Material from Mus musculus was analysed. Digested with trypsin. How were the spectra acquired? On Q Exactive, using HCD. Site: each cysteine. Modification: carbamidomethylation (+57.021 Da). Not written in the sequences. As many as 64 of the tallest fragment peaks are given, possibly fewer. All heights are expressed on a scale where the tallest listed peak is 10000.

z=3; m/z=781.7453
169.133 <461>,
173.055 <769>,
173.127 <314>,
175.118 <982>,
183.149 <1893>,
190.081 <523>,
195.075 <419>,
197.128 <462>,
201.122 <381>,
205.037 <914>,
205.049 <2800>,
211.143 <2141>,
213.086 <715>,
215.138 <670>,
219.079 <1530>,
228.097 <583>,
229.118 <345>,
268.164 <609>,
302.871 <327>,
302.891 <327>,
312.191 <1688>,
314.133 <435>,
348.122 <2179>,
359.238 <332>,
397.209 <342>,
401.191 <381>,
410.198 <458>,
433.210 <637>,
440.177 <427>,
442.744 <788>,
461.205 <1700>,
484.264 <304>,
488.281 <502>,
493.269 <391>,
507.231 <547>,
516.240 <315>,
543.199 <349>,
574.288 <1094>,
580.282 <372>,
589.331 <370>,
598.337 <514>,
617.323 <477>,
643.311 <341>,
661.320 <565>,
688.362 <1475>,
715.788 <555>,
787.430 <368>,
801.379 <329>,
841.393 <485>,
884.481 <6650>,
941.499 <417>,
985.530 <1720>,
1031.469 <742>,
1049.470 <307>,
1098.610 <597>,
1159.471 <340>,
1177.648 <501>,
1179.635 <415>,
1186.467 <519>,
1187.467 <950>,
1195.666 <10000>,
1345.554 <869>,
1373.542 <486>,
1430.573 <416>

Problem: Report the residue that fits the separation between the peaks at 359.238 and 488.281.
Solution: Subtraction gives 129.043, which matches the residue mass of glutamate (E) (129.043).

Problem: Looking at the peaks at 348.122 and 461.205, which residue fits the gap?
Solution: Difference 113.083, in line with leucine or isoleucine (L/I) (residue mass 113.084).

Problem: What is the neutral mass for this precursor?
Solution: First m/z − 1.00728, then × 3: 2342.214 Da.

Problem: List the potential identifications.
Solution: M[Oxidation]AEILSGTETVPLTPVAQ[Deamidated]EALR
Confidence in the match: secure
Also possible: nothing close

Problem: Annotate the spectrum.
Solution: 169.133 is int VP-28 | 173.127 is int LS-28 | 175.118 is y(1) | 183.149 is int PL-28 | 197.128 is int VP | 201.122 is int LS | 211.143 is int PL | 215.138 is int LT | 219.079 is b(2) | 268.164 is int PVA | 312.191 is int PLT | 348.122 is b(3) | 359.238 is y(3) | 397.209 is b(4)-64 | 433.210 is a(4) | 442.744 is y(8)^2+ | 461.205 is b(4) | 484.264 is y(9)-18^2+ | 488.281 is y(4) | 493.269 is y(9)^2+ | 574.288 is b(5) | 589.331 is y(11)-18^2+ | 598.337 is y(11)^2+ | 617.323 is y(5) | 643.311 is b(6)-18 | 661.320 is b(6) | 688.362 is y(6) | 787.430 is y(7) | 801.379 is b(8)-18 | 884.481 is y(8) | 985.530 is y(9) | 1031.469 is b(10)-18 | 1049.470 is b(10) | 1098.610 is y(10) | 1177.648 is y(11)-18 | 1195.666 is y(11)